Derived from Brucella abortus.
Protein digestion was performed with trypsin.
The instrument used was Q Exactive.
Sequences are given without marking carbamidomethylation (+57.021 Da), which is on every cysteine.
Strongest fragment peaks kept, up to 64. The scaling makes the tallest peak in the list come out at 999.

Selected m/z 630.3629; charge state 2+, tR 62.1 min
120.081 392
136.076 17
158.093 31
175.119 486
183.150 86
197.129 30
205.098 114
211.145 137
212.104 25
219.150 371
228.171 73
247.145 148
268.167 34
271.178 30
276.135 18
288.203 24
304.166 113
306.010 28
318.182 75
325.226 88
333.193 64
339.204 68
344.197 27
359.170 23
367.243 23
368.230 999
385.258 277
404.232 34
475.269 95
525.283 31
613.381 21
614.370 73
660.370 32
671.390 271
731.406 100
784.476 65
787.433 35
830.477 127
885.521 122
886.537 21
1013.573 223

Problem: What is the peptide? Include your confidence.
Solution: VFGATLPVAAWK
Match probability: 0.99

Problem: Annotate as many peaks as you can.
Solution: 333.193 is y2, 404.232 is y3, 475.269 is y4, 671.390 is y6, 784.476 is y7, 885.521 is y8, 1013.573 is y10, 247.145 is b2, 304.166 is b3, 219.150 is a2, 268.167 is int. PVA, 276.135 is int. FGA, 339.204 is int. PVAA, 525.283 is int. PVAAW, 120.081 is imm. F
Likely co-fragmented peptide: GFLLVASSPLTR (2+), giving 175.119 is y1, 205.098 is b2, 318.182 is b3, 660.370 is y6, 731.406 is y7, 830.477 is y8